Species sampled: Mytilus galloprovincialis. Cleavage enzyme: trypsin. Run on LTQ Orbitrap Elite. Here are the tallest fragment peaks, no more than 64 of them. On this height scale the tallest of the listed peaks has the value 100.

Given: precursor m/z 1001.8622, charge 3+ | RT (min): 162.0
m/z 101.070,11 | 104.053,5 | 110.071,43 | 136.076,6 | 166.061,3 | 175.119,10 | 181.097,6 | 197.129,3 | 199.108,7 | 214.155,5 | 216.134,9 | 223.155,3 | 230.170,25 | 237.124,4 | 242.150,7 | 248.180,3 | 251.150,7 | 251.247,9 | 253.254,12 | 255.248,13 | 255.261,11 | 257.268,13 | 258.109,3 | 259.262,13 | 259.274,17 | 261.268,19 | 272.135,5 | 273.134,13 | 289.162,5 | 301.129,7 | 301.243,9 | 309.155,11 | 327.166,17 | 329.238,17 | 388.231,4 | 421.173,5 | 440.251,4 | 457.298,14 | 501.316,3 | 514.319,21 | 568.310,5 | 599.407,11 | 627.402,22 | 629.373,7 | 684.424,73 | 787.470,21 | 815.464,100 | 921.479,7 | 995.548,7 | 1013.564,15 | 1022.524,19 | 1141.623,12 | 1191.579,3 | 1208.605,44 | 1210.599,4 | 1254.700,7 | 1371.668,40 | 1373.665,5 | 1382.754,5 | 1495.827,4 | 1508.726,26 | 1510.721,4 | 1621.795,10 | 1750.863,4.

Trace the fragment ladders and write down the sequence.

For the precursor at m/z 1001.8622 in charge state 3+, the neutral mass is 3002.565 Da.

Starting from water plus a proton (19.018), the y series reads from the C-terminus:
y1 175.119: +156.101 = R
y2 289.162: +114.043 = N
y3 388.231: +99.069 = V
y4 501.316: +113.085 = L/I
y5 629.373: +128.057 = Q
y7 921.479: +292.106 = tentatively E + Y, order unknown
y8 1022.524: +101.045 = T
y9 1208.605: +186.081 = W
y10 1371.668: +163.063 = Y
y11 1508.726: +137.058 = H
What is left from the last y ion to MH+: 1494.85 = an unread stretch

b series from the N-terminal end, starting value H+ (1.007):
b1 329.238: +328.231 = V with the terminal +229.16
b2 457.298: +128.060 = Q
b3 514.319: +57.021 = G
b4 627.402: +113.083 = L/I
b5 684.424: +57.022 = G
b6 815.464: +131.040 = M
b8 1013.564: +198.100 = tentatively P + T, order unknown
b9 1141.623: +128.059 = Q
b10 1254.700: +113.077 = L/I
b11 1382.754: +128.054 = Q

b 1382.754 plus y 1508.726 differs from the neutral mass plus two protons by 113.10 = L/I

Combined: [+229.1629]-VQGLGM(198.100 Da)QLQLHYWT(292.106 Da)QLVNR. These steps give only the mass of each gap. L = Leu or Ile.

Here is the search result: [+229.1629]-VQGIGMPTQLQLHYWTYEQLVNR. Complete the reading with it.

PT weighs 198.100, for the gap of 198.100.
YE weighs 292.106, for the gap of 292.106.
The peptide's calculated mass is 3002.564 Da.

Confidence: secure
Labelled peaks: 101.070 [immonium Q], 104.053 [immonium M], 110.071 [immonium H], 136.076 [immonium Y], 175.119 [y_1], 181.097 [int(PT-H2O)], 199.108 [int(PT)], 214.155 [int(QL-CO)], 223.155 [int(LH-CO)], 230.170 [tag ion], 242.150 [int(QL)], 251.150 [int(LH)], 258.109 [int(EQ)], 272.135 [y_2-NH3], 273.134 [int(HY-CO)], 289.162 [y_2], 301.129 [int(HY)], 301.243 [a_1], 309.155 [int(PTQ-H2O)], 327.166 [int(PTQ)], 329.238 [b_1], 388.231 [y_3], 421.173 [int(YEQ)], 440.251 [int(PTQL)], 457.298 [b_2], 501.316 [y_4], 514.319 [b_3], 568.310 [int(PTQLQ)], 599.407 [a_4], 627.402 [b_4], 629.373 [y_5], 684.424 [b_5], 787.470 [a_6], 815.464 [b_6], 921.479 [y_7], 995.548 [b_8-H2O], 1013.564 [b_8], 1022.524 [y_8], 1141.623 [b_9], 1191.579 [y_9-NH3], 1208.605 [y_9], 1254.700 [b_10], 1371.668 [y_10], 1382.754 [b_11], 1508.726 [y_11]